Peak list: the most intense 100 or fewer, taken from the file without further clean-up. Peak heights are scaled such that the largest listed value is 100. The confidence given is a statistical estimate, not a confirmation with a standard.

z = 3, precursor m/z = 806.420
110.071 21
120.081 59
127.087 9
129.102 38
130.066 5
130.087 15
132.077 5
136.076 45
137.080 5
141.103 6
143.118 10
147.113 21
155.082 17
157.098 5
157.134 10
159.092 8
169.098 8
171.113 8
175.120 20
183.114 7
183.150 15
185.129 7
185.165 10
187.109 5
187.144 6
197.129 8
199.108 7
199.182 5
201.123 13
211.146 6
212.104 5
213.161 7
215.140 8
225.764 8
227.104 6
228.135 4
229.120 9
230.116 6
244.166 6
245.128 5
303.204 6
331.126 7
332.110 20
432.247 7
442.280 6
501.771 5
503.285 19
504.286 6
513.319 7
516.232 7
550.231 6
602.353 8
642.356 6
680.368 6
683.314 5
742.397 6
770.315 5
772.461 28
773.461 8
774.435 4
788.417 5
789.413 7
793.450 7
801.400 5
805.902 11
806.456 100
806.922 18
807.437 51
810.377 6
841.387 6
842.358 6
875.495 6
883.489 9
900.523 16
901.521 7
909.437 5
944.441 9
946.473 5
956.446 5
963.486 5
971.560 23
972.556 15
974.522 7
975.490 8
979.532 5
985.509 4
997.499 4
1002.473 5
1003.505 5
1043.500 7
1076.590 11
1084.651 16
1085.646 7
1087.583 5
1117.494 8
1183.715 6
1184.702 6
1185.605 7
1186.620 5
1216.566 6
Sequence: TN[Deamidated]DLAGDGTTTSVVLAQGLVAEGVK (high)
Modifications: deamidation on N2; Theoretical neutral mass: 2416.2333 Da; Bonds covered: 12 of 24; Residues whose order the peaks leave open: T1-D3, L4-A5, G6-V13, G18-L19, G23-V24
Explained peaks: y1 (147.113) | y3 (303.204) | y4 (432.247) | y5 (503.285) | y6 (602.353) | y8 (772.461) | y9 (900.523) | y10 (971.560) | y11 (1084.651) | y12 (1183.715) | b3 (332.110) | b5 (516.232) | y1-H2O (129.102) | y1-NH3 (130.087) | y9-NH3 (883.489) | internal GDGT (331.126) | y5 iso1 (504.286) | y8 iso1 (773.461) | y9 iso1 (901.521) | y10 iso1 (972.556) | y11 iso1 (1085.646)

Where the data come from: The peptides result from digestion with trypsin. MS/MS fragmentation: HCD.